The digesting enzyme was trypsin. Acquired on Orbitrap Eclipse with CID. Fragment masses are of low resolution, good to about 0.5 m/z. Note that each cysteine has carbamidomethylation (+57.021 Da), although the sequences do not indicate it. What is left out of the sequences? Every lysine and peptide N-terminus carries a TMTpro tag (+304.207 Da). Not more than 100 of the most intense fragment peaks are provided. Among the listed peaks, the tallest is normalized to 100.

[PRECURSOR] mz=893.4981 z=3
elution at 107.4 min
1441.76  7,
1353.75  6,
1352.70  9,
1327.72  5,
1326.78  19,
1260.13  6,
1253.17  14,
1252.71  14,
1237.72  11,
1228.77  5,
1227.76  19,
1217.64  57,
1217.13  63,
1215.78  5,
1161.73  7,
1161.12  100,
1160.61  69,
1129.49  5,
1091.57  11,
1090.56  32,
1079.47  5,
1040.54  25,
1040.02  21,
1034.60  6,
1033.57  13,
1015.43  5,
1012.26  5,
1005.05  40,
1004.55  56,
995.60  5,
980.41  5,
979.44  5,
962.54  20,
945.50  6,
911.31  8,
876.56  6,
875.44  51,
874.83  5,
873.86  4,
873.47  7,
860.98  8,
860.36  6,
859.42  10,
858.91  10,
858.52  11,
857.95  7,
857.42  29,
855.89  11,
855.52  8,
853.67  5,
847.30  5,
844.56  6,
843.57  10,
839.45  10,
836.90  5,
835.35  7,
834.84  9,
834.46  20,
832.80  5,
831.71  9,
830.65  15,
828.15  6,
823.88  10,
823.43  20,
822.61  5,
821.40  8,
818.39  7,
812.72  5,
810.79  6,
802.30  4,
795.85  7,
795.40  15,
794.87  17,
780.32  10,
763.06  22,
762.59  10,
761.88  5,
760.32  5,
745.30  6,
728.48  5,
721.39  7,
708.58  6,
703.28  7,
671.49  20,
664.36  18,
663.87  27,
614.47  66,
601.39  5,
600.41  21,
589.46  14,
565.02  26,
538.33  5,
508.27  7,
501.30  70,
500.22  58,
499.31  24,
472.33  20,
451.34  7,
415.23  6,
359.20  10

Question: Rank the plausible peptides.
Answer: AAAAPETVLVVDFGAQYAQLIAR
Probability: 99%

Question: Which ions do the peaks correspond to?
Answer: y3 (359.20); y4 (472.33); b9^2+ (565.02); b4 (589.46); y5 (600.41); y5 M+1 (601.39); b10^2+ (614.47); b11^2+ (663.87); y6 (671.49); b12^2+ (721.39); b13^2+ (794.87); b14^2+ or y15-H2O^2+ (823.43); y7 (834.46); b15^2+ (858.91); y8-NH3 (945.50); y8 (962.54); b17^2+ (1004.55); y9 (1033.57); y9 M+1 (1034.60); b18^2+ (1040.54); y10 (1090.56); y10 M+1 (1091.57); b20^2+ (1161.12); b21^2+ (1217.13); b10 (1227.76); b10 M+1 (1228.77); y11 (1237.72); b22^2+ (1253.17); b11 (1326.78); b11 M+1 (1327.72); y12 (1352.70); y12 M+1 (1353.75); b12 (1441.76)

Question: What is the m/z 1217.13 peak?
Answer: The peak at m/z 1217.13 is assigned to b21^2+, which represents the first 21 residues (AAAAPETVLVVDFGAQYAQLI), charge 2+.

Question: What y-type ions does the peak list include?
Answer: y3, y4, y5, y6, y7, y8, y9, y10, y11 and y12.

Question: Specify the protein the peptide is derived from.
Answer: GMP synthase [glutamine-hydrolyzing] (guaA, A0A291QE45), residues 7 to 29.